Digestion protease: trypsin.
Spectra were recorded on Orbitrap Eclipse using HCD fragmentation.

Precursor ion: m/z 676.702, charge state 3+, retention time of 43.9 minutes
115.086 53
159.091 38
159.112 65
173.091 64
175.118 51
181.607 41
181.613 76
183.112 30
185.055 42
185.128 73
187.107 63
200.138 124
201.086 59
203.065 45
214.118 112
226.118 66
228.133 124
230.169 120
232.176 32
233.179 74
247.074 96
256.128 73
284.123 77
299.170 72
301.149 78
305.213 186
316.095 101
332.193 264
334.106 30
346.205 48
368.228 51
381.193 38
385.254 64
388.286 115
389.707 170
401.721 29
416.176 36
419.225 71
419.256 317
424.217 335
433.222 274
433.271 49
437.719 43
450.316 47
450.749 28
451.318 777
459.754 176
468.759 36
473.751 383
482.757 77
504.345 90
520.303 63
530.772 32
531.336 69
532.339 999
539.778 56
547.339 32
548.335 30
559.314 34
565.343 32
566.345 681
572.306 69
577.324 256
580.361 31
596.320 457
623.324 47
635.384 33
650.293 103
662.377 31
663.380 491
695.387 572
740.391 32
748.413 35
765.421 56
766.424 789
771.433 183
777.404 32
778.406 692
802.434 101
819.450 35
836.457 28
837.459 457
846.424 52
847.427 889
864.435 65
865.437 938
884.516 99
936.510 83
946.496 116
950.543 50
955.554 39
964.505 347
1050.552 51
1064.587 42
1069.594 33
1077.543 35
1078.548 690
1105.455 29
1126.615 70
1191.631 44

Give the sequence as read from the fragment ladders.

The 3+ precursor at m/z 676.702 corresponds to a neutral mass of 2027.084 Da.

y ions read from the C-terminal end; the starting point is water plus a proton (19.018):
y1 451.318: +432.300 = K(+304.21)
y2 566.345: +115.027 = D
y3 695.387: +129.042 = E
y4 766.424: +71.037 = A
y5 837.459: +71.035 = A
y6 950.543: +113.084 = L/I
y7 1064.587: +114.044 = N
From the end of the y ladder to the whole peptide (MH+): 963.50 = a gap, not read here

b series, read from the N-terminus, starting from a proton (1.007):
b1 419.256: +418.249 = N with the terminal +304.21
b2 532.339: +113.083 = L/I
b3 663.380: +131.041 = M
b4 778.406: +115.026 = D
b5 865.437: +87.031 = S
b6 964.505: +99.068 = V
b7 1078.548: +114.043 = N
b8 1191.631: +113.083 = L/I

The matched sequence, [TMTpro]-NIMDSVNLAAEDK[TMTpro], has a theoretical mass of 2027.085 Da. The mass differences alone cannot distinguish L from I.

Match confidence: very high
Fragment ions:
* 159.112 = SV-CO internal
* 173.091 = AE-CO internal
* 185.055 = DS-H2O internal
* 185.128 = LA internal
* 187.107 = SV internal
* 200.138 = NL-CO internal
* 201.086 = AE internal
* 203.065 = DS internal
* 214.118 = VN internal
* 228.133 = NL internal
* 247.074 = MD internal
* 299.170 = NLA internal
* 301.149 = SVN internal
* 305.213 = tag ion
* 316.095 = MDS-H2O internal
* 334.106 = MDS internal
* 416.176 = DSVN internal
* 419.256 = b1
* 451.318 = y1
* 504.345 = a2
* 532.339 = b2
* 548.335 = y2-H2O
* 566.345 = y2
* 635.384 = a3
* 663.380 = b3
* 695.387 = y3
* 748.413 = y4-H2O
* 766.424 = y4
* 778.406 = b4
* 819.450 = y5-H2O
* 837.459 = y5
* 847.427 = b5-H2O
* 865.437 = b5
* 936.510 = a6
* 946.496 = b6-H2O
* 950.543 = y6
* 964.505 = b6
* 1050.552 = a7
* 1064.587 = y7
* 1078.548 = b7
* 1191.631 = b8
Probable co-eluting peptide: [TMTpro]-GASGPQVGNALGSLEPLR, charge 3, m/z 676.38; its peaks: y1 175.118, y3 385.254, b2 433.271, b3 520.303, b4 577.324, y7 771.433, b6 802.434, y8 884.516, y9 955.554, y10 1069.594, y11 1126.615